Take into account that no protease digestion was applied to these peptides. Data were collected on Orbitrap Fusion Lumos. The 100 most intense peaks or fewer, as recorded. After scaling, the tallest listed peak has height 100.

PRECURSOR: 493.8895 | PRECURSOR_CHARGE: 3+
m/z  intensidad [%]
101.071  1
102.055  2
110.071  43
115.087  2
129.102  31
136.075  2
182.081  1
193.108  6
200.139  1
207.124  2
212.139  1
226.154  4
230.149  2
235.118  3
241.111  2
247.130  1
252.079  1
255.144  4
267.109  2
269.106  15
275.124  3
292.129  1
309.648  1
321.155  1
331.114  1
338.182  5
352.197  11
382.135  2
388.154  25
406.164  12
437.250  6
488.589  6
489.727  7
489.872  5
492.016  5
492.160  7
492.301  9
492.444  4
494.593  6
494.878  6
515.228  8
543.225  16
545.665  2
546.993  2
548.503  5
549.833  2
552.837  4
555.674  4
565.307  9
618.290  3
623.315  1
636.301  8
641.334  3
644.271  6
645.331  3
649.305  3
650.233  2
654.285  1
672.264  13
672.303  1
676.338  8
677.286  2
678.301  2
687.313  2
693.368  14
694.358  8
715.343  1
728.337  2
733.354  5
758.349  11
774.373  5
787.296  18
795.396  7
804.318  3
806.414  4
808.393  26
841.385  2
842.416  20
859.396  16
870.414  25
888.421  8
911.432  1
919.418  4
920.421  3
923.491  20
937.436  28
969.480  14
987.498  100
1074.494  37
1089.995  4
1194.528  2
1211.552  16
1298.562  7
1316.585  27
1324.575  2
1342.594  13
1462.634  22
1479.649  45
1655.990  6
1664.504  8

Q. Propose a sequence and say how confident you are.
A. HMHHEDQQVRY (prob. 0.99)

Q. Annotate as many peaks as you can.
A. 1479.649 = precursor, 110.071 = H immonium, 1074.494 = y8, 937.436 = y7, 808.393 = y6, 388.154 = b3-H2O, 787.296 = b6, 543.225 = b4, 1211.552 = y9, 269.106 = b2, 693.368 = y5, 672.264 = b5, 1342.594 = y10, 406.164 = b3, 565.307 = y4, 676.338 = y5-NH3, 515.228 = a4, 644.271 = a5, 437.250 = y3, 338.182 = y2, 919.418 = y7-H2O, 920.421 = y7-H2O+i, 1324.575 = y10-H2O, 1194.528 = y9-NH3, 241.111 = a2, 102.055 = E immonium, 382.135 = internal-HED, 136.075 = Y immonium, 101.071 = Q immonium, 182.081 = y1, 321.155 = y2-NH3

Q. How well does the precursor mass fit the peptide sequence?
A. Calc. m/z 493.8897, error -0.4 ppm.

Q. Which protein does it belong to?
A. V-type proton ATPase subunit H (ATP6V1H, Q9UI12, Homo sapiens), residues 440 to 450.

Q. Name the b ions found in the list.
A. b2, b3, b4, b5 and b6.

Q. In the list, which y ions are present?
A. y1, y2, y3, y4, y5, y6, y7, y8, y9 and y10.